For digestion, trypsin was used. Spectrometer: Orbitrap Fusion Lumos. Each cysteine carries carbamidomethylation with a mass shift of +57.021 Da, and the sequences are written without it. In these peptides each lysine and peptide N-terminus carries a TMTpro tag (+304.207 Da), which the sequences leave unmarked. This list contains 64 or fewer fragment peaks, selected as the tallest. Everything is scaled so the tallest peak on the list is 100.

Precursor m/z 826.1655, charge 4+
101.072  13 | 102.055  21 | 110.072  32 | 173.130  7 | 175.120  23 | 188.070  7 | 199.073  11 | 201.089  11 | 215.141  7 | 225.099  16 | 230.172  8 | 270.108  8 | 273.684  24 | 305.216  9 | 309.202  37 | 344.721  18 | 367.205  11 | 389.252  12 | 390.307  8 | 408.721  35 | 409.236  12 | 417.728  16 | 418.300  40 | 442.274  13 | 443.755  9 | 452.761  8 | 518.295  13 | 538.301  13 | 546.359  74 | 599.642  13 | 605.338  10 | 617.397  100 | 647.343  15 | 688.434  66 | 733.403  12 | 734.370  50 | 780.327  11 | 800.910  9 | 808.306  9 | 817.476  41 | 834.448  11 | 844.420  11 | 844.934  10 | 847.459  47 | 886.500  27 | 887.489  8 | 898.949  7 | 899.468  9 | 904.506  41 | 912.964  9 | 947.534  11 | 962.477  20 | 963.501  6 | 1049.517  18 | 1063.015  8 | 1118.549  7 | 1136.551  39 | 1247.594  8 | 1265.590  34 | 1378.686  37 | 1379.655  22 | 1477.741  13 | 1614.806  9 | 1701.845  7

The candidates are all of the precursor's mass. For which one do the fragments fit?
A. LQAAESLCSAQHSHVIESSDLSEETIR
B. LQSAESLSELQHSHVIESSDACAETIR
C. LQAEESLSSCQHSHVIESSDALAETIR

Final answer: A, LQAAESLCSAQHSHVIESSDLSEETIR.

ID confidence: high
Peak assignments: [(101.07, "imm(Q)"), (102.06, "imm(E)"), (110.07, "imm(H)"), (175.12, "y1"), (201.09, "int. AE"), (215.14, "int. TI"), (225.10, "int. HS"), (305.22, "cleaved tag"), (389.25, "y3"), (390.31, "a1"), (418.30, "b1"), (518.30, "y4"), (546.36, "b2"), (617.40, "b3"), (647.34, "y5"), (688.43, "b4"), (734.37, "y6"), (800.91, "b12 2+"), (817.48, "b5"), (844.42, "b13 2+"), (847.46, "y7"), (886.50, "b6-H2O"), (887.49, "b6-NH3"), (904.51, "b6"), (912.96, "b14 2+"), (962.48, "y8"), (1049.52, "y9"), (1063.02, "y19 2+"), (1136.55, "y10"), (1265.59, "y11"), (1378.69, "y12"), (1477.74, "y13"), (1614.81, "y14"), (1701.85, "y15")]